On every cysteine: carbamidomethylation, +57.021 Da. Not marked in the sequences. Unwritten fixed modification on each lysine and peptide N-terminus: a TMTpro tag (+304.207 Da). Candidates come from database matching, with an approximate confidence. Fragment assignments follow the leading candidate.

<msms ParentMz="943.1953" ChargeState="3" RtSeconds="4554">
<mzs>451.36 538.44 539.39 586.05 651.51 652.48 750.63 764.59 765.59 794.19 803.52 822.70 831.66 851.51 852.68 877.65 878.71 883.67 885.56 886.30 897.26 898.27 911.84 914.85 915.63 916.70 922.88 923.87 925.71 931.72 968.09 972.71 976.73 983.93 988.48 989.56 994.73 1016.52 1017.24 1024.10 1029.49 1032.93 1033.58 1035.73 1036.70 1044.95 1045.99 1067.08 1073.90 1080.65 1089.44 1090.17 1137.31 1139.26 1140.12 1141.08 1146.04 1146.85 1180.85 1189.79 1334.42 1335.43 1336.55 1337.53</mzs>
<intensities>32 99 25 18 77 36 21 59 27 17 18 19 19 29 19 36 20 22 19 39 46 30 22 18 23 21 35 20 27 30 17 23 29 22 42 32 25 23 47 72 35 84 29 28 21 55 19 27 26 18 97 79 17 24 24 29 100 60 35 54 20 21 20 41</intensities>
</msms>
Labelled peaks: 451.36 y1, 538.44 y2, 651.51 y3, 764.59 y4, 877.65 y5, 1035.73 y7, 851.51 b5, 831.66 b15²⁺, 897.26 b16²⁺, 925.71 b17²⁺, 1032.93 b19²⁺, 1089.44 b20²⁺, 1146.04 b21²⁺, 794.19 b14-H2O²⁺, 750.63 b13-H2O²⁺ or b4, 539.39 y2 isotope, 652.48 y3 isotope, 765.59 y4 isotope, 852.68 b5 isotope, 878.71 y5 isotope, 1036.70 y7 isotope
Proposed sequence: GFQLTHSLGGGTGSGMGTLLISK [tentative]; alternatively GFQLTHSLGGGTGSGMGTLLLSK [tentative]
The I/L forms fit the peaks equally well.
Observed mass: 2826.564 Da

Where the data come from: The biological source of the sample is Homo sapiens. Conditions of this sample: material: retina (macular punch inferior to fovea); mixed in multiplex: post-mortem interval 12 h and 18 h, 7 donors; fraction: high pH fraction 40% acetonitrile. Digestion: trypsin. Spectra were acquired by CID fragmentation; the instrument was Orbitrap Eclipse. Fragment m/z values are accurate only to about 0.5.